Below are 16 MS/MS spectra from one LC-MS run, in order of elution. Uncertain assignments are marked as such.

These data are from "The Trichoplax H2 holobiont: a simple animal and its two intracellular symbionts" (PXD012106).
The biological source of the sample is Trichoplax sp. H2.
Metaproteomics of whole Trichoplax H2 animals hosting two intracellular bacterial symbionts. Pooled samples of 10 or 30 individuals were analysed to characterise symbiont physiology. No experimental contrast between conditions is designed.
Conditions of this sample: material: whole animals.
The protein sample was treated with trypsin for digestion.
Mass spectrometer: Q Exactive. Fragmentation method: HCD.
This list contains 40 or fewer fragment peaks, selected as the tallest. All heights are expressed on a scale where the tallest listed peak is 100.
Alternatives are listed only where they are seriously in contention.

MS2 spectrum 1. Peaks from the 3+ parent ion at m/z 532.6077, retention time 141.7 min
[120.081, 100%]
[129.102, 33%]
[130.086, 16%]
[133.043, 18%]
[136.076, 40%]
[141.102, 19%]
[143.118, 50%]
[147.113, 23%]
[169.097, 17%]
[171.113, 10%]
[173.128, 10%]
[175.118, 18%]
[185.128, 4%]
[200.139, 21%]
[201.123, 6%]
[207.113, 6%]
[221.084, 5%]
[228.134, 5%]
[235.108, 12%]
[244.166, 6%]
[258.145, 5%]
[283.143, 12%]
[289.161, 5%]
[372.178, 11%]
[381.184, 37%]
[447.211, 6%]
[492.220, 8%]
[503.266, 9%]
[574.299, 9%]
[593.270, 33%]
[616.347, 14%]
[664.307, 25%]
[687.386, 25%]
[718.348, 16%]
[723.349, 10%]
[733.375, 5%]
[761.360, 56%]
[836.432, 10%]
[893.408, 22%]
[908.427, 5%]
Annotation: y1 147.113, y4 492.220, y5 593.270, y6 664.307, y7 761.360, y7²⁺ 381.184, y8 908.427, b4 503.266, b5 616.347, b6 687.386, y1-H2O 129.102, y1-NH3 130.086, y2-NH3 258.145, y7-H2O²⁺ 372.178, int. PA-CO 141.102, int. PA 169.097, int. IA 185.128, int. LN-CO 200.139, int. LN 228.134, imm F 120.081, imm C(cam) 133.043
Candidate peptides:
  M[Oxidation]KLNIAFPATGC[Carbamidomethyl]QK via the M+1 peak - 0.99
Calculated monoisotopic mass: 1593.8007 Da; Cleavages seen: 8 of 13; Stretches of unproven order: M1-N4, G11-Q13

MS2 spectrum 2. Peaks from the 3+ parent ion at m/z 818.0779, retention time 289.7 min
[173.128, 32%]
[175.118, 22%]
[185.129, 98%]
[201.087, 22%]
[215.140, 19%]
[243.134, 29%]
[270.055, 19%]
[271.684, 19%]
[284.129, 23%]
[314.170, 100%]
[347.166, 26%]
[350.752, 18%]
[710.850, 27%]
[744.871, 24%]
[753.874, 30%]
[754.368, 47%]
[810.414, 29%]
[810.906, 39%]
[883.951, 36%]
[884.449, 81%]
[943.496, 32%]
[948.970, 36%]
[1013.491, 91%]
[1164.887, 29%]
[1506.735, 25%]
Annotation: y1 175.118, y3 347.166, y8 943.496, y13²⁺ 710.850, y14²⁺ 754.368, y15²⁺ 810.906, y16²⁺ 884.449, y17²⁺ 948.970, y18²⁺ 1013.491, b2 185.129, b3 314.170, int. AE 201.087, int. EL-CO 215.140, int. EL 243.134
Candidate peptides:
  LAELEEFISGPN[Deamidated]HAQIQQVGDR - 0.85
Calculated monoisotopic mass: 2451.2030 Da; Cleavages seen: 11 of 21; Stretches of unproven order: L1-A2, G10-A14, Q15-V19, G20-D21

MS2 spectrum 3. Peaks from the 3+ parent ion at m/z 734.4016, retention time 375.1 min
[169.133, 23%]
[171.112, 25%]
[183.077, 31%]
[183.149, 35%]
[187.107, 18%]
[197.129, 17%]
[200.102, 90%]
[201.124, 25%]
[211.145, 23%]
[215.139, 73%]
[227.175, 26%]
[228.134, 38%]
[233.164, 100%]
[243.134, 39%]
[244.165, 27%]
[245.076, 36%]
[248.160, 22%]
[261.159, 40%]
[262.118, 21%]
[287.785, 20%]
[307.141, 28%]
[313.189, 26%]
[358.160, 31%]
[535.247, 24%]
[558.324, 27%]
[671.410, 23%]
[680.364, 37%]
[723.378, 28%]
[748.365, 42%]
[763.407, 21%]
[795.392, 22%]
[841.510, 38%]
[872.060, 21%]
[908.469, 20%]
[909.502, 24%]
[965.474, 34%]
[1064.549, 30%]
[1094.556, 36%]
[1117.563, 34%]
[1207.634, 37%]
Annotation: y2 244.165, y5 558.324, y6 671.410, y8 841.510, b6 723.378, b10 1117.563
Candidate peptides:
  YKGFQVPPAELEGILISNPK via the M+1 peak - 0.80

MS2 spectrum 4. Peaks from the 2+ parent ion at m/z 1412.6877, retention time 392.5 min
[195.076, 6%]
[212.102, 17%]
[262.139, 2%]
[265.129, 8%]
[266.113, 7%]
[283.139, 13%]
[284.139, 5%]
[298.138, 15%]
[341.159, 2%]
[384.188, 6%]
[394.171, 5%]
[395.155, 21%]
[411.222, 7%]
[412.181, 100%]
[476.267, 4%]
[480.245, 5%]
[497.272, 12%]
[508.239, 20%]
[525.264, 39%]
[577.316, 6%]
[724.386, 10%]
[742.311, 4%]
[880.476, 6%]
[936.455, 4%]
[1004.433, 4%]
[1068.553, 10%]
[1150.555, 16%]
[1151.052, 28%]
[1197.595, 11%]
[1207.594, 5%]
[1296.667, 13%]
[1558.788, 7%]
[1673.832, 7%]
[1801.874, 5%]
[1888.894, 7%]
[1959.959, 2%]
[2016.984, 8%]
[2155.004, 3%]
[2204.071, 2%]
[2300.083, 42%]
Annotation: y2 262.139, y4 476.267, y5 577.316, y6 724.386, y8 880.476, y10 1068.553, y11 1197.595, y12 1296.667, y14 1558.788, y15 1673.832, y17 1801.874, y18 1888.894, y19 1959.959, y20 2016.984, y22 2300.083, y22²⁺ 1150.555, b2 212.102, b3 283.139, b4 412.181, b5 525.264, b9 936.455, b2-NH3 195.076, b3-H2O 265.129, b3-NH3 266.113, b4-H2O 394.171, b4-NH3 395.155, b5-NH3 508.239, a4 384.188, a5 497.272, int. PW 284.139, int. PAE 298.138, int. PWG 341.159, int. PAEI 411.222, y22²⁺+i 1151.052
Candidate peptides:
  NPAEIPWGASGADYVVESTGVFTTLDK - 0.75

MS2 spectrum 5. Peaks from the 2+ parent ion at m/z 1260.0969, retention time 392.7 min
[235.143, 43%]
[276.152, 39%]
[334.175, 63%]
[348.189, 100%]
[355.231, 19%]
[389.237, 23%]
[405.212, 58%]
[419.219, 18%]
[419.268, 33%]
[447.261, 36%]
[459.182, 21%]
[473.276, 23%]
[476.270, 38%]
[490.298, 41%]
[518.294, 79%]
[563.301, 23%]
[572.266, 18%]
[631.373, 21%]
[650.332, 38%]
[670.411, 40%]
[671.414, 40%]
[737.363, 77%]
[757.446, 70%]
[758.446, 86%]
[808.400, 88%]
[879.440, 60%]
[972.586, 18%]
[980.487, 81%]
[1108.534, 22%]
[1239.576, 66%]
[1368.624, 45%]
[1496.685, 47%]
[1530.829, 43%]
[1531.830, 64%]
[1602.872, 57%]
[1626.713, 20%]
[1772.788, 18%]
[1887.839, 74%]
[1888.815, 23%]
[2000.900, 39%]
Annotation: y2 276.152, y3 389.237, y4 476.270, y5 563.301, y6 650.332, y7 737.363, y8 808.400, y9 879.440, y10 980.487, y11 1108.534, y12 1239.576, y13 1368.624, y14 1496.685, y16 1772.788, y18 2000.900, b3 348.189, b4 447.261, b5 518.294, b6 631.373, a5 490.298, int. AYV 334.175, int. AYVA 405.212
Candidate peptides:
  LAYVALDFEQEMQTAASSSSLEK via the M+1 peak - 0.85
Calculated monoisotopic mass: 2517.1945 Da; Cleavages seen: 18 of 22; Stretches of unproven order: L1-Y3, F8-E9, E22-K23

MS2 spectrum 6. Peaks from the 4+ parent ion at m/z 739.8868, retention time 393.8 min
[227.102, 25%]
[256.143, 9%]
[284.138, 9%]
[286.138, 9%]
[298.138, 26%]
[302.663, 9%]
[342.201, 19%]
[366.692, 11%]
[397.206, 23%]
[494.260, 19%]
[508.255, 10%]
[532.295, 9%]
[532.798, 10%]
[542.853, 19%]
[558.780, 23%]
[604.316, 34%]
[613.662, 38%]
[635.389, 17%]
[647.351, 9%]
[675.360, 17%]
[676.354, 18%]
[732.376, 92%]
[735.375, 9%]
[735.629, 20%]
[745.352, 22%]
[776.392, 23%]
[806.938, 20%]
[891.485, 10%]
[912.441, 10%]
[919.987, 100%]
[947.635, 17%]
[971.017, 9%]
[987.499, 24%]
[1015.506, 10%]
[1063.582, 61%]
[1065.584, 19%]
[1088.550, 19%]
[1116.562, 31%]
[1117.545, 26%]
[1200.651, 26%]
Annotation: y9 1063.582, y9²⁺ 532.295, y10 1200.651, y14²⁺ 806.938, y16²⁺ 919.987, y16³⁺ 613.662, y17³⁺ 647.351, b5 604.316, b5²⁺ 302.663, b6 675.360, b7 732.376, b7²⁺ 366.692, b9 1015.506, b9²⁺ 508.255, b10 1116.562, b10²⁺ 558.780, int. PE 227.102, int. PW-CO 256.143, int. PW 284.138, int. PEA 298.138, int. VIE 342.201, int. PEAV 397.206, y9²⁺+i 532.798
Candidate peptides:
  RGYVQAGPWTPEAVIEHPEAVLELHR via the M+2 peak - 0.90
Calculated monoisotopic mass: 2953.5199 Da; Cleavages seen: 8 of 25; Stretches of unproven order: R1-Q5, P8-W9, P11-E12, A13-E16, P18-R26

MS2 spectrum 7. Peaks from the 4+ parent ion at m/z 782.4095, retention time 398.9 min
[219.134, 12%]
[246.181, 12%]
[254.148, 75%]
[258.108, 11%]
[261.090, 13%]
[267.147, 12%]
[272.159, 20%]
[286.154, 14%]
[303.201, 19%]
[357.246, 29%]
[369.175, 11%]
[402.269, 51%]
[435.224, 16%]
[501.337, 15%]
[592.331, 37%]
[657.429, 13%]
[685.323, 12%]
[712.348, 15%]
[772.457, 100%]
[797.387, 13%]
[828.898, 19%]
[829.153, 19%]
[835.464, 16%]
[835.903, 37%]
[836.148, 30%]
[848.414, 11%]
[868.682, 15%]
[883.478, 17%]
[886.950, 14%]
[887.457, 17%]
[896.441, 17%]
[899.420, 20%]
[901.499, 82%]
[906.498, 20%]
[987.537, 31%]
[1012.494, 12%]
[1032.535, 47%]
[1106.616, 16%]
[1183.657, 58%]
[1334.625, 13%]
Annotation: y2 246.181, y3 303.201, y4 402.269, y5 501.337, y7 657.429, y8 772.457, y9 901.499, y10 1032.535, b3 272.159, y9-H2O 883.478, b3-H2O 254.148, int. ME 261.090, int. SAIY 435.224
Candidate peptides:
  LSAIYGGTYMLDKPIEELVMEN[Deamidated]GVVVGVK via the M+1 peak - 0.90
Calculated monoisotopic mass: 3124.6076 Da; Cleavages seen: 9 of 28; Stretches of unproven order: L1-A3, I4-V19, G23-V24, V28-K29

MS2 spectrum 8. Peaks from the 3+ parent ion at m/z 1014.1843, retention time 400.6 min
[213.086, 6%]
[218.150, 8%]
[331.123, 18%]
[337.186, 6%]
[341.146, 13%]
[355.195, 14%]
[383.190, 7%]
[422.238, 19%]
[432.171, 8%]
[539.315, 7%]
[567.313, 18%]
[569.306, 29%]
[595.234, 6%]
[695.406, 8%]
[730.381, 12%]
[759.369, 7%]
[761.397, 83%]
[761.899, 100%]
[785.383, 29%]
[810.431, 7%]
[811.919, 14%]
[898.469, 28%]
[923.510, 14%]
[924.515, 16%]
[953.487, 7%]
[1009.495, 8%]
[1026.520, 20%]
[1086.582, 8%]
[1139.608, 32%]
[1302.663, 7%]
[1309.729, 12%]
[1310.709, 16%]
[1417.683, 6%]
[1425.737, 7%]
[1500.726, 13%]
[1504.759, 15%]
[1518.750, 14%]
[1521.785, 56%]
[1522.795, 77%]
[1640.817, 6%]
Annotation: y2 218.150, y4 422.238, y5 569.306, y7 785.383, y8 898.469, y9 1026.520, y10 1139.608, y12 1309.729, y14 1521.785, y14²⁺ 761.397, y15²⁺ 811.919, b7 810.431, b8 923.510, b9 1086.582, b11 1302.663, b13²⁺ 759.369, y9-NH3 1009.495, y14-NH3 1504.759, b13-NH3 1500.726, int. PN[Deamidated] 213.086, int. TDN 331.123, int. KPE-H2O 337.186, int. PEN 341.146, int. KPE 355.195, int. PN[Deamidated]GI 383.190, int. TDNT 432.171, int. PENLL 567.313, y14²⁺+i 761.899, b8+i 924.515, y14+i 1522.795
Candidate peptides:
  DLKPENLLYTDNTPN[Deamidated]GILQLTDFGFAK via the M+2 peak - 0.90
Calculated monoisotopic mass: 3037.5284 Da; Cleavages seen: 14 of 26; Stretches of unproven order: D1-L7, T10-D11, P14-N15, G16-I17, T21-D22, G24-F25, A26-K27

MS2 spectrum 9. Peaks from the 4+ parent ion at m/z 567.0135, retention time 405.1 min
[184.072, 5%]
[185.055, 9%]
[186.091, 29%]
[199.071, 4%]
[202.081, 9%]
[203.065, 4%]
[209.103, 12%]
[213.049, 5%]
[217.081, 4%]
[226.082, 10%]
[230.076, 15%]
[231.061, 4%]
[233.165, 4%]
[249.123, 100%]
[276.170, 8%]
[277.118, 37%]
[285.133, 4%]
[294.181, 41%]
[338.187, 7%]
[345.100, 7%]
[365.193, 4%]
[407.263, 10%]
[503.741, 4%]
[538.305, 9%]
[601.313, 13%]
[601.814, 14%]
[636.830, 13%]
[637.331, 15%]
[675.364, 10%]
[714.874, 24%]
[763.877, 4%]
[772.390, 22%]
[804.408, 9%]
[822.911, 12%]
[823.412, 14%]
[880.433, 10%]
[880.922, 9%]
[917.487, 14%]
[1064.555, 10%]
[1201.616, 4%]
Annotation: y2 294.181, y3 407.263, y4 538.305, y5 675.364, y5²⁺ 338.187, y6 804.408, y7 917.487, y8 1064.555, y9 1201.616, y9²⁺ 601.313, y10²⁺ 636.830, y12²⁺ 714.874, y13²⁺ 772.390, y14²⁺ 822.911, y15²⁺ 880.433, b2 277.118, y2-H2O 276.170, y13-NH3²⁺ 763.877, a2 249.123, int. DT-H2O 199.071, int. ND-CO 202.081, int. DD-CO 203.065, int. AH 209.103, int. DT 217.081, int. ND 230.076, int. DD 231.061, int. HF 285.133, int. GVAH 365.193, y9²⁺+i 601.814, y10²⁺+i 637.331, y14²⁺+i 823.412
Candidate peptides:
  FENDDTN[Deamidated]GVAHFLEHMIFK - 0.99
Calculated monoisotopic mass: 2264.0208 Da; Cleavages seen: 14 of 18; Stretches of unproven order: F1-E2, N3-D4, G8-V9, F18-K19

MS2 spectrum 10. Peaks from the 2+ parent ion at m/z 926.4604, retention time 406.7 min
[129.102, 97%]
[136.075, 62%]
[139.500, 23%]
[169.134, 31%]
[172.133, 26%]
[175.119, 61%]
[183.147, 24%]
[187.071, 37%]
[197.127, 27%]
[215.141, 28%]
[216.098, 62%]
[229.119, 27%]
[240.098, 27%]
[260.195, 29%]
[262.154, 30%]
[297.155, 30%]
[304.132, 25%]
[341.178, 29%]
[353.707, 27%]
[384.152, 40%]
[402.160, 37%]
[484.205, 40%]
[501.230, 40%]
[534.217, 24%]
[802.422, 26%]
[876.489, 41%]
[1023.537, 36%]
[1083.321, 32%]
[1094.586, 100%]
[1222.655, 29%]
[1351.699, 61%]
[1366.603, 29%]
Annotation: y2 260.195, y8 876.489, y9 1023.537, y10 1094.586, y11 1222.655, y12 1351.699, b2 187.071, b4 402.160, b5 501.230, y1-H2O 129.102, b4-H2O 384.152, b5-NH3 484.205, int. TMA 304.132
Candidate peptides:
  N[Deamidated]ATNVEQAFLTMAAEIK - 0.95
Calculated monoisotopic mass: 1850.9084 Da; Cleavages seen: 8 of 16; Stretches of unproven order: N1-A2, T3-N4, L10-E15, I16-K17

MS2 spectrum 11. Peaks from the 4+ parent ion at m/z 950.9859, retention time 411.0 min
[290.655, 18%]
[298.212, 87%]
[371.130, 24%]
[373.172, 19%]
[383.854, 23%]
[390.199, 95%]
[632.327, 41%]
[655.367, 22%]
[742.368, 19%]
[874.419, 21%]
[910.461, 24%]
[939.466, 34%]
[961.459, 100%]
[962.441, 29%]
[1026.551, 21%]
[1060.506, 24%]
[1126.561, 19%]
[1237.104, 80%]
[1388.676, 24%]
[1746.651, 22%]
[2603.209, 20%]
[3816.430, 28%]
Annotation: y3 390.199, y5 632.327, y7 874.419, y8 961.459, b3 298.212, b6 655.367, y3-NH3 373.172, y6-H2O 742.368
Candidate peptides:
  ALLLEDIEEVTTPLYRPPEMIDLWSNQEINEK via the M+2 peak - 0.55

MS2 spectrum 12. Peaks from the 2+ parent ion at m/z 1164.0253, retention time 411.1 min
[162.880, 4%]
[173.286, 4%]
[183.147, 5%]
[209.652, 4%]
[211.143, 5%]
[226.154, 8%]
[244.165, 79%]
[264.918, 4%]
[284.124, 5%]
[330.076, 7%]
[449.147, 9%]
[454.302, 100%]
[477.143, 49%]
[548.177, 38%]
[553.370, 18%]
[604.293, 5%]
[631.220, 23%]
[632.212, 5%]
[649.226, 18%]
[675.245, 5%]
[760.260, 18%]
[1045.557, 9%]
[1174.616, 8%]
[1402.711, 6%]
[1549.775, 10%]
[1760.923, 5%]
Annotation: y2 244.165, y4 454.302, y5 553.370, y9 1045.557, y12 1402.711, y13 1549.775, b3 330.076, b4 477.143, b5 548.177, b6 649.226, y2-H2O 226.154, b6-H2O 631.220, b7-H2O 760.260, a4 449.147, int. PL-CO 183.147, int. PL 211.143
Candidate peptides:
  C[Pyro-carbamidomethyl]DAFATEFDLEAEEYVPLPK - 0.70

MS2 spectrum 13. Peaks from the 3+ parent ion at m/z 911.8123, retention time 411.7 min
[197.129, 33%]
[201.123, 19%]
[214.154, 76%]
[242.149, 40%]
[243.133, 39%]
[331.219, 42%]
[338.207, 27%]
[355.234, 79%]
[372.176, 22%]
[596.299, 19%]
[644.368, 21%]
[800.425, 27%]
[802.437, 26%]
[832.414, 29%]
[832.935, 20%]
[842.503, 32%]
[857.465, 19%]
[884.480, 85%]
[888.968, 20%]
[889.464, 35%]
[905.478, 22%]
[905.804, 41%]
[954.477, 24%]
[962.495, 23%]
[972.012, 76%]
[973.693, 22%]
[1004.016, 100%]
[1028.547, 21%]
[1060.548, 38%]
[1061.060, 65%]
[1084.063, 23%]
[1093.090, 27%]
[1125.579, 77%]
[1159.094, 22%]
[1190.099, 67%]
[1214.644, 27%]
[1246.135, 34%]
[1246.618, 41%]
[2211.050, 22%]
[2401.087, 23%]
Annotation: y2 331.219, y14²⁺ 832.414, y15²⁺ 888.968, y17²⁺ 1004.016, y18²⁺ 1060.548, y21²⁺ 1246.135, b2 242.149, b3 355.234, y14-CH4SO²⁺ 800.425, y17-CH4SO²⁺ 972.012, b3-NH3 338.207, b5-NH3 596.299, a2 214.154, precursor-H2O³⁺ 905.478, precursor-NH3³⁺ 905.804, int. LEE 372.176, y15²⁺+i 889.464
Candidate peptides:
  QLLEELTELPVM[Oxidation]VELASDFLDRR via the M+1 peak - 0.90
Calculated monoisotopic mass: 2731.4102 Da; Cleavages seen: 7 of 22; Stretches of unproven order: Q1-L2, T7-E8, P10-D21

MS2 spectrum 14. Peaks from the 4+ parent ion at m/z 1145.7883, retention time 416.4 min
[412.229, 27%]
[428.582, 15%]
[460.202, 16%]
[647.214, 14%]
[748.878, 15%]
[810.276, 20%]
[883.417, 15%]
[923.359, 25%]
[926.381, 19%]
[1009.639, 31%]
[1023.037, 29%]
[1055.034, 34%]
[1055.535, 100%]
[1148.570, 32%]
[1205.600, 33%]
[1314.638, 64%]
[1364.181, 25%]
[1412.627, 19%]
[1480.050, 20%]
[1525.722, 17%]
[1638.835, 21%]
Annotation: y3 412.229, y14 1525.722, y15 1638.835, y19²⁺ 1055.535, y21²⁺ 1148.570, y22²⁺ 1205.600, y24²⁺ 1314.638, y25²⁺ 1364.181, b6 647.214, b7 810.276, b8 923.359, int. IWC[Carbamidomethyl] 460.202
Candidate peptides:
  GETDDEYIWC[Carbamidomethyl]IEQTLVFANGEPLNM[Oxidation]ILDDGGDLTN[Deamidated]LVHQK - 0.40
  GETDDEYIWC[Carbamidomethyl]IEQTLVFAN[Deamidated]GEPLNM[Oxidation]ILDDGGDLTNLVHQK - 0.15
  GETDDEYIWC[Carbamidomethyl]IEQTLVFANGEPLN[Deamidated]M[Oxidation]ILDDGGDLTNLVHQK - 0.15

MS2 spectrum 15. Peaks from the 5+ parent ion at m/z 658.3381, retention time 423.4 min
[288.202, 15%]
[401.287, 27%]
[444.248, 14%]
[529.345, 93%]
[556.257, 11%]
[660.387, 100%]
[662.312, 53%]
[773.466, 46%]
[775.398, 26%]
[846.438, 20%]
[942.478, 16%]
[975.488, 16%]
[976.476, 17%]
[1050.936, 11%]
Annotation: y2 288.202, y3 401.287, y4 529.345, y5 660.387, y6 773.466, b6 662.312, b7 775.398, b8 846.438, b9 975.488
Candidate peptides:
  KAFDEAIAELDSLAEDSYKDSTLIMQLLR via the M+2 peak - 0.90
Calculated monoisotopic mass: 3284.6486 Da; Cleavages seen: 9 of 28; Stretches of unproven order: K1-A6, L10-L23, L28-R29

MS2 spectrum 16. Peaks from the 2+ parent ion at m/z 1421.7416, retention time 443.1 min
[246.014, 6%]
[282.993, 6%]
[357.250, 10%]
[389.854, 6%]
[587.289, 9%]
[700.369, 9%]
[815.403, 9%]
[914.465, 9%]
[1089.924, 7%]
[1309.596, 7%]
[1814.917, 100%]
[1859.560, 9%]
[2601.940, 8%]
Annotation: y3 357.250, y16 1814.917, b5 587.289, b6 700.369, b7 815.403
Candidate peptides:
  NLMDLIDLVPSLC[Carbamidomethyl]EDLLSSIDQPLK via the M+1 peak - 0.60